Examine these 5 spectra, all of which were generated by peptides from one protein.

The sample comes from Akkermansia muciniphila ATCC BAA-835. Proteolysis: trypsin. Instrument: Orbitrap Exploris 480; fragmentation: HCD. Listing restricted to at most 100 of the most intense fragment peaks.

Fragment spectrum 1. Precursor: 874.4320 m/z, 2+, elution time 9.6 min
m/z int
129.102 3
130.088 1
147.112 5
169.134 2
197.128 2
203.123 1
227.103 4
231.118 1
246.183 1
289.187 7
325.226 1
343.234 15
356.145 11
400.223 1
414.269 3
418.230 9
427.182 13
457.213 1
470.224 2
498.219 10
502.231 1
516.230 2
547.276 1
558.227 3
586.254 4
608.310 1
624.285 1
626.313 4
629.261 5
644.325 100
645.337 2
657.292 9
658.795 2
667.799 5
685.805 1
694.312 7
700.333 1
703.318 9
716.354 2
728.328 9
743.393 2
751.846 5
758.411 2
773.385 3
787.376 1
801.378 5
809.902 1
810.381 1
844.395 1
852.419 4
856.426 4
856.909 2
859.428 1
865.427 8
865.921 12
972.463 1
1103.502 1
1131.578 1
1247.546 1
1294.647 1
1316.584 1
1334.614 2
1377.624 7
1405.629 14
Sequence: TTNHYRAQMSGSAPVK
Reliability: 99%
Explained peaks: y1-H2O 129.10; y1-NH3 130.09; y1 147.11; y2 246.18; y3 343.23; y4 414.27; b11(2+) 624.29; b12-H2O(2+) 658.80; b12(2+) 667.80; b13-H2O(2+) 694.31; b13(2+) 703.32; y13(2+) 716.35; b14(2+) 751.85; y14(2+) 773.39; b15(2+) 801.38; b7 844.40; precursor-H2O(2+) 865.43; precursor-NH3(2+) 865.92; b8 972.46; b9 1103.50; y11 1131.58; b11 1247.55; y12 1294.65; b12-H2O 1316.58; b12 1334.61; a13 1377.62; b13 1405.63

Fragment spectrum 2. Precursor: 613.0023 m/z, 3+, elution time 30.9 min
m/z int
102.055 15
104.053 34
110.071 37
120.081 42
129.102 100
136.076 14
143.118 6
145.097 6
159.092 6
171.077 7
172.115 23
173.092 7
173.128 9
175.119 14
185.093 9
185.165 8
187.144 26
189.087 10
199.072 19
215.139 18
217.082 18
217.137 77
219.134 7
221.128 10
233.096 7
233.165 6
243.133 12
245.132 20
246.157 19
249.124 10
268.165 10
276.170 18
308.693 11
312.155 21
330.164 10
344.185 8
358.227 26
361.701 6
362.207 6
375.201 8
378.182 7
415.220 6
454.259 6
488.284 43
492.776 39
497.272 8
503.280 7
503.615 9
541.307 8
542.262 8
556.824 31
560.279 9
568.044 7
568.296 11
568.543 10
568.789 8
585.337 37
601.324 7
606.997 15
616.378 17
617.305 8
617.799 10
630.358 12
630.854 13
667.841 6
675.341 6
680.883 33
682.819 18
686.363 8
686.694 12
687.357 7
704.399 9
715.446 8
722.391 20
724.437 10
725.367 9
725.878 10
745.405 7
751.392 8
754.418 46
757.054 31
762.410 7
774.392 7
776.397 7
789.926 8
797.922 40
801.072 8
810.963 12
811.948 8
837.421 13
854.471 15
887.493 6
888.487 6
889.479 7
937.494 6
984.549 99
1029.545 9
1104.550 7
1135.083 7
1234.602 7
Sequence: ESLFTFKPGDVKLEAR
Reliability: 99%
Explained peaks: a1 102.06; imm(F) 120.08; y1 175.12; a2 189.09; b2-H2O 199.07; b2 217.08; y2 246.16; y5(2+) 308.69; b3-H2O 312.16; b3 330.16; y6(2+) 358.23; int(LFT) 362.21; y3 375.20; y4 488.28; y9(2+) 492.78; int(PGDVK) 497.27; y13(3+) 503.28; y13(3+) isotope 503.62; y10(2+) 556.82; precursor-H2O(3+) 607.00; y5 616.38; y11(2+) 630.36; y11(2+) isotope 630.85; y12(2+) 680.88; y6 715.45; y13-H2O(2+) 745.41; y13(2+) 754.42; y14(2+) 810.96; y15(2+) 854.47; y8 887.49; y9 984.55

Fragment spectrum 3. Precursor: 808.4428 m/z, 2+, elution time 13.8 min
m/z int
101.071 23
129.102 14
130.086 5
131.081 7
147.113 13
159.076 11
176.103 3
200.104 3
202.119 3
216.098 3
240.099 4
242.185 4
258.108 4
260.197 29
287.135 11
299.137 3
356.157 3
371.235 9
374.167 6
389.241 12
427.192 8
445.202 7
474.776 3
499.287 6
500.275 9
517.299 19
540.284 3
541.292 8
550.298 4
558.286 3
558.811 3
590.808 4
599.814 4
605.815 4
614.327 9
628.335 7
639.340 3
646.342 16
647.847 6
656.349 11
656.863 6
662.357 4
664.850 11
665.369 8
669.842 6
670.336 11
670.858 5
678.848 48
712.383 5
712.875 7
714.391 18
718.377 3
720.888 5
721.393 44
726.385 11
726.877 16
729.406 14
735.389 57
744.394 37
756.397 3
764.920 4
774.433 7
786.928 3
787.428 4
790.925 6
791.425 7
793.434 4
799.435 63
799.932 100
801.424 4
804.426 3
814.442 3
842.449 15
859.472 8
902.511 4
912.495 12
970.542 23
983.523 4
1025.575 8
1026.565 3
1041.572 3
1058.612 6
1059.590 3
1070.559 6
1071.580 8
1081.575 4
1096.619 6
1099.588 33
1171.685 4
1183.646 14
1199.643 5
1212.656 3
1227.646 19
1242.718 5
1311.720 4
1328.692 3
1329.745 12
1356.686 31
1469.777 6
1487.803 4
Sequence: SAQSALRQKEQELK
Reliability: 99%
Explained peaks: imm(Q) 101.07; y1-H2O 129.10; y1-NH3 130.09; a2 131.08; y1 147.11; b2 159.08; int(AQ) 200.10; int(QS) 216.10; int(EQ-H2O) 240.10; y2-H2O 242.19; int(EQ) 258.11; y2 260.20; b3 287.14; b4-H2O 356.16; b4 374.17; y3 389.24; b5-H2O 427.19; b5 445.20; y4-H2O 499.29; y4-NH3 500.28; y4 517.30; b6-H2O 540.28; b10-H2O(2+) 541.29; b10(2+) 550.30; b6 558.29; b11-NH3(2+) 605.82; b11(2+) 614.33; y5-H2O 628.34; y5 646.34; y11-NH3(2+) 656.86; b12-H2O(2+) 669.84; b12-NH3(2+) 670.34; b12(2+) 678.85; b7 714.39; y12-NH3(2+) 720.89; b13-H2O(2+) 726.39; b13-NH3(2+) 726.88; y12(2+) 729.41; b13(2+) 735.39; y13(2+) 764.92; y6 774.43; precursor-H2O(2+) 799.44; precursor-NH3(2+) 799.93; b8 842.45; b9 970.54; y8-NH3 1041.57; b10-H2O 1081.58; b10 1099.59; y9 1171.69; a11 1199.64; b11 1227.65; y10 1242.72; a12 1328.69; y11 1329.75; b12 1356.69; b13 1469.78

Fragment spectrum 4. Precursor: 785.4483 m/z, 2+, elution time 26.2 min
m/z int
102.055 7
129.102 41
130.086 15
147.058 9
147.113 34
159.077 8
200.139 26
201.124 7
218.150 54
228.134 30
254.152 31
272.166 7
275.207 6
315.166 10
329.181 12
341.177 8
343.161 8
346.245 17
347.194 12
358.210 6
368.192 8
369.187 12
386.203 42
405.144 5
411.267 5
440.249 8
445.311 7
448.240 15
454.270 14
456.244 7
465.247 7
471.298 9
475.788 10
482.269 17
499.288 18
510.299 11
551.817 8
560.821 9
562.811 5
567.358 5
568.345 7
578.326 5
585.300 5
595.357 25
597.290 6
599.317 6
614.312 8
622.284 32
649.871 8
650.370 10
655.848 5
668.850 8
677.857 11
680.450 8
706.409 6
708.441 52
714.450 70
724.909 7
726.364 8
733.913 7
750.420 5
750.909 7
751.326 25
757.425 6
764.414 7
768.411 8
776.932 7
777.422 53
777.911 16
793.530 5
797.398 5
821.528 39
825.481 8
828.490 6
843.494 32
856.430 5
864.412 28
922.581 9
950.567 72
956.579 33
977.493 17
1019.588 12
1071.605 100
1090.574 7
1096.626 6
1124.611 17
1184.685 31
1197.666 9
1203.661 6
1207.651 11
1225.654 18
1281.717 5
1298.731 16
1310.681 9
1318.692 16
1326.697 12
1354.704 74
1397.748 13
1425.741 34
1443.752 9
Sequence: ASLNIDLEPTAVAKK
Reliability: 99%
Explained peaks: imm(E) 102.06; y1-H2O 129.10; y1-NH3 130.09; y1 147.11; b2 159.08; b3-H2O 254.15; y2 275.21; int(SLN) 315.17; int(NID) 343.16; y3 346.25; a4 358.21; b4-H2O 368.19; b4 386.20; int(PTAVA) 440.25; y4 445.31; int(LNID) 456.24; b5 499.29; int(PTAVAK) 568.35; b6-NH3 597.29; b6 614.31; y12(2+) 649.87; y12(2+) isotope 650.37; y13(2+) 706.41; y7 714.45; precursor-NH3(2+) 776.93; y8-H2O 825.48; y8 843.49; b8 856.43; y9 956.58; y10 1071.61; y11 1184.69; y12-NH3 1281.72; y12 1298.73

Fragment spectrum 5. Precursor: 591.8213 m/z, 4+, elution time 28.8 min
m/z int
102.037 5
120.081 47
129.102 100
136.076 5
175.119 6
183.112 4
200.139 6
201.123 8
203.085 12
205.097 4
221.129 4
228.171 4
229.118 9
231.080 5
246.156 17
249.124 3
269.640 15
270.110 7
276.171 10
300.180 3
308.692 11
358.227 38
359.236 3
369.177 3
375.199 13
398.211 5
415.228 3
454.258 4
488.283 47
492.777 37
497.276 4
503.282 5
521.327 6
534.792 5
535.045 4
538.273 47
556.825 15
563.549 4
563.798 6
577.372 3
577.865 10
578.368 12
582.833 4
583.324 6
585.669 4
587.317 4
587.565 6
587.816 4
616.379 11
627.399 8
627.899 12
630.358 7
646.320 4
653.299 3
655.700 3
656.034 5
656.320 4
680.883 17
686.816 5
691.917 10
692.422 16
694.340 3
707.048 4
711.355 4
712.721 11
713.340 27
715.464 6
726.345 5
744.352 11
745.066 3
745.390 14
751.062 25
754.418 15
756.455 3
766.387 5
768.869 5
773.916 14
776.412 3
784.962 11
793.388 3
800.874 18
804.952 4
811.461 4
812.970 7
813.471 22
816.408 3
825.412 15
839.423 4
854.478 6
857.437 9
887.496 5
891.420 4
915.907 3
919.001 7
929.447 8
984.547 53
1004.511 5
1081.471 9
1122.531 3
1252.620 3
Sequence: IDGNKESLFTFKPGDVKLEAR
Reliability: 99%
Explained peaks: imm(F) 120.08; y1 175.12; a2 201.12; int(FT-CO) 221.13; int(VK) 228.17; b2 229.12; y2 246.16; int(FT) 249.12; int(PGD) 270.11; int(FK) 276.17; y5-NH3(2+) 300.18; y5(2+) 308.69; y6(2+) 358.23; int(PGDV) 369.18; y3 375.20; y12(3+) 454.26; y4 488.28; y9(2+) 492.78; int(PGDVK) 497.28; y13(3+) 503.28; y19(4+) 534.79; y19(4+) isotope 535.05; y10(2+) 556.83; y20(4+) 563.55; y20(4+) isotope 563.80; precursor-H2O(4+) 587.32; precursor-NH3(4+) 587.57; precursor-NH3(4+) isotope 587.82; y5 616.38; y11(2+) 630.36; y17(3+) 655.70; y17(3+) isotope 656.03; y12(2+) 680.88; y19(3+) 712.72; b7-H2O 726.35; b7 744.35; y20(3+) 751.06; y13(2+) 754.42; b15-H2O(2+) 816.41; b15(2+) 825.41; b8-H2O 839.42; y15(2+) 854.48; b8 857.44; y8 887.50; y16(2+) 919.00; y9 984.55; b9 1004.51; b11 1252.62

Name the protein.
Cell division protein FtsA (Amuc_1101, B2UR42).

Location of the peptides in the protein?
TTNHYRAQMSGSAPVK (254-269), ASLNIDLEPTAVAKK (335-349), SAQSALRQKEQELK (400-413), IDGNKESLFTFKPGDVKLEAR (536-556), ESLFTFKPGDVKLEAR (541-556).

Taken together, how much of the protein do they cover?
They cover 66 of 594 residues (11%).